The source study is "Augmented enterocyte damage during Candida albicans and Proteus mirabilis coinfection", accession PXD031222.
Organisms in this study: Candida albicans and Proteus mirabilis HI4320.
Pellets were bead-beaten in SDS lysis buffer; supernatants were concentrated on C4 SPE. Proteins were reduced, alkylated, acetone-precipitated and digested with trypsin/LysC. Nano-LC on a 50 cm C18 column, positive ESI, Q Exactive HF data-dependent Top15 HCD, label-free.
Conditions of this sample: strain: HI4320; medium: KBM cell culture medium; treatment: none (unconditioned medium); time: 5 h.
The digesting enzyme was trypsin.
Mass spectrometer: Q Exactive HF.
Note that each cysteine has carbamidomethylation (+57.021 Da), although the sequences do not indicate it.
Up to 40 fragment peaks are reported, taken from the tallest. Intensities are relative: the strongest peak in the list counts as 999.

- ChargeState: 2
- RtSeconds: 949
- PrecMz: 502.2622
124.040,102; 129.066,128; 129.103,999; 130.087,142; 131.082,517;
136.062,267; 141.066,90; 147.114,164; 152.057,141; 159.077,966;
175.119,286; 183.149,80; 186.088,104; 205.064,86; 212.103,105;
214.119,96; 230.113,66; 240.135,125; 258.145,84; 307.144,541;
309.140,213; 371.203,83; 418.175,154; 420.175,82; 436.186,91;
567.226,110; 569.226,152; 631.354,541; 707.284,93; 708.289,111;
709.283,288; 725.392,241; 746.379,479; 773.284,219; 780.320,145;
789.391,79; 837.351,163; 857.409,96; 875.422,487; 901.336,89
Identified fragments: y1 175.119, y6 631.354, y7 746.379, y8 875.422, b2 258.145, y3-NH3 371.203, y8-H2O 857.409, b2-H2O 240.135
Rank 1: KEDGSVNVR, probability 99%
PTMs: none; Calculated monoisotopic mass: 1002.5094 Da; Share of listed intensity explained: 24%; Cleavages seen: 4 of 8; Organism: Proteus mirabilis; Observed mass: 1002.510 Da; Order not shown by the fragments: G4-V8